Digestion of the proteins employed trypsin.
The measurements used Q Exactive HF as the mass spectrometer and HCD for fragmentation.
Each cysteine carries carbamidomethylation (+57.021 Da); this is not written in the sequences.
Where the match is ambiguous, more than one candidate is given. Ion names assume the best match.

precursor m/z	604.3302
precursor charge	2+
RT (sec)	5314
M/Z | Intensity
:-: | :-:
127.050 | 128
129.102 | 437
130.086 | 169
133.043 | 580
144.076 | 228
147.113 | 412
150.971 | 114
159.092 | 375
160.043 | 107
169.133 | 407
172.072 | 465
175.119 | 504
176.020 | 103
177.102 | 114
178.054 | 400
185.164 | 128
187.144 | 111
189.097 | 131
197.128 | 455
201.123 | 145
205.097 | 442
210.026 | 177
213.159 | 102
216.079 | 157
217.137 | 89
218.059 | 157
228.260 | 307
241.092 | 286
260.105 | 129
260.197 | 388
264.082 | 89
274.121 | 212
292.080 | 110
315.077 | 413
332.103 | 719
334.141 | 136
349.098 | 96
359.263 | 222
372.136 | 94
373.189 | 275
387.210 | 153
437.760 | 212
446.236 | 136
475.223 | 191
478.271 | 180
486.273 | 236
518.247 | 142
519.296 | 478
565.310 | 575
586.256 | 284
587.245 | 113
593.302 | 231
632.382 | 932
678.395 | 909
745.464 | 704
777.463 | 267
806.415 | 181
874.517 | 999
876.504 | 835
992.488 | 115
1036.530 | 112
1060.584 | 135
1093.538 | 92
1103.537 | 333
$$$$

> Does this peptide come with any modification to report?
No modifications to list.

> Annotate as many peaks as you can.
175.12 [y1 +R]; 478.27 [y4 +GFV]; 565.31 [y5 +S]; 678.40 [y6 +I]; 777.46 [y7 +V]; 874.52 [y8 +P]; 437.76 [y8(2+)]; 1060.58 [y10 +GE]; 205.10 [b2 +FG]; 334.14 [b3 +E]; 177.10 [a2]

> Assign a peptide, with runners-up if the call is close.
- FGEPVISGFVR: 0.99